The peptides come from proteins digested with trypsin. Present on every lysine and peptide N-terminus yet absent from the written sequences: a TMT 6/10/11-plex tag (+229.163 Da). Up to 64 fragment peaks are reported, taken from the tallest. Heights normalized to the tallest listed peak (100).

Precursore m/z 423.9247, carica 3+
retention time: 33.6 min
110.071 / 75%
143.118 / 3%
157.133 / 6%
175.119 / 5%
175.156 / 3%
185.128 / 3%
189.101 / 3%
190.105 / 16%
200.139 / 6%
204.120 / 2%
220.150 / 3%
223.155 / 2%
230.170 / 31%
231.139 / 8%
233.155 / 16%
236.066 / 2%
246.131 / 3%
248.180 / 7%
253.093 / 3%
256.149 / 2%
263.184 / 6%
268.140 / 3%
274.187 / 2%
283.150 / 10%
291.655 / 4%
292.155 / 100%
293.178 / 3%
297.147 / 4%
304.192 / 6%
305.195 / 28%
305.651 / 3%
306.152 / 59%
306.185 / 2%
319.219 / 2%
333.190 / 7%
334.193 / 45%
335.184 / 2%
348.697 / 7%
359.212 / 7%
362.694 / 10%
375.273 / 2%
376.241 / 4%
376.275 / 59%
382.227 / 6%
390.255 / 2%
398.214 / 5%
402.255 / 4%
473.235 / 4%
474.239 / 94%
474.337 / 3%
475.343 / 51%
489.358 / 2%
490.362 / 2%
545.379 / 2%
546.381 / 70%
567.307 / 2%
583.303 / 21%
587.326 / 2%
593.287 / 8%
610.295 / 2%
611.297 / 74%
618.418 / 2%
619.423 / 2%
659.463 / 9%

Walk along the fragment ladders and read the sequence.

The 3+ precursor ion, m/z 423.9247, has neutral mass 1268.752 Da.

y series, C-terminal end first, starting from the mass of water plus a proton (19.018):
y1 376.275: +357.257 = K(+229.16)
y2 475.343: +99.068 = V
y3 546.381: +71.038 = A
y4 659.463: +113.082 = L/I
Gap between the last y ion and the whole peptide (MH+): 610.30 = a gap of unknown composition

b ladder (N-terminus first), start = proton (1.007):
b1 359.212: +358.205 = E with the terminal +229.16
b2 474.239: +115.027 = D
b3 611.297: +137.058 = H

The matched peptide is EDHLAVK, calculated mass 1268.749 Da. The ladders do not distinguish L from I.

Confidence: very strong, 99%
Peak assignments: {"376.28": "y1+", "475.34": "y2+", "546.38": "y3+", "659.46": "y4+", "359.21": "b1+", "474.24": "b2+", "611.30": "b3+", "306.15": "b3++", "362.69": "b4++", "398.21": "b5++", "390.26": "y5-NH3++", "593.29": "b3-H2O+", "297.15": "b3-H2O++", "583.30": "a3+", "157.13": "internal LA-CO", "185.13": "internal LA", "253.09": "internal DH", "110.07": "Imm-H", "230.17": "intact tag"}